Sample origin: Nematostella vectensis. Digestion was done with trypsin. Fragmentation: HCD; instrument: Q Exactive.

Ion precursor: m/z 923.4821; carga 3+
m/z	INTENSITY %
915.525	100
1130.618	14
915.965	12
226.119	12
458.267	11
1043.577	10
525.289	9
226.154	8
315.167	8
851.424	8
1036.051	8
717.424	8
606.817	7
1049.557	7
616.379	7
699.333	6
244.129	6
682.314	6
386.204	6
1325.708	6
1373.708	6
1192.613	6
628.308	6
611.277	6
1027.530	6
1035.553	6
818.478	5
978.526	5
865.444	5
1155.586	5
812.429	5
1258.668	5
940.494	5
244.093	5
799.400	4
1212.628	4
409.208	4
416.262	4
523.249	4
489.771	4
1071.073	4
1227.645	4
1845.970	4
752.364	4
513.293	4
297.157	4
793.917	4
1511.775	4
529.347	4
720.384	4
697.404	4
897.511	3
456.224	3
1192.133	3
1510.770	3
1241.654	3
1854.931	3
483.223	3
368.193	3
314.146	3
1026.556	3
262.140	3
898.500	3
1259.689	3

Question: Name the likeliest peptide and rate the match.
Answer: ATAAANQAPKPFNIDQSQPTTSIQIR
Certainty: almost certain, 99%

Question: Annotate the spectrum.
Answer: {"915.525": "y8", "1130.618": "y10", "226.119": "b3-H2O", "458.267": "y8 2+", "1043.577": "y9", "226.154": "int PK", "315.167": "b4", "1036.051": "y18 2+ isotope", "717.424": "y6", "616.379": "y5", "244.129": "b3", "682.314": "b8-NH3", "386.204": "b5", "1373.708": "y12", "628.308": "b7", "611.277": "b7-NH3", "1035.553": "y18 2+", "818.478": "y7", "978.526": "y17-NH3 2+", "865.444": "y15-H2O 2+", "1258.668": "y11", "244.093": "int DQ", "416.262": "y3", "1071.073": "y19 2+", "1227.645": "y22 2+", "513.293": "y9-H2O 2+", "297.157": "b4-H2O", "1511.775": "b15 isotope", "529.347": "y4", "697.404": "int PKPFNI", "897.511": "y8-H2O", "1192.133": "y21 2+", "1510.770": "b15", "1241.654": "y11-NH3", "483.223": "b6-NH3", "368.193": "b5-H2O", "314.146": "int ANQ", "1026.556": "y9-NH3", "898.500": "y8-NH3"}

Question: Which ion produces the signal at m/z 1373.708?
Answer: The identity of the m/z 1373.708 peak is y12: the last 12 residues (DQSQPTTSIQIR), charge 1+.

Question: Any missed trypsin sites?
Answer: None.

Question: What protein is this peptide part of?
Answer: NSFL1 cofactor p47 (NEMVEDRAFT_v1g113586, A7SCW2), residues 303 to 328.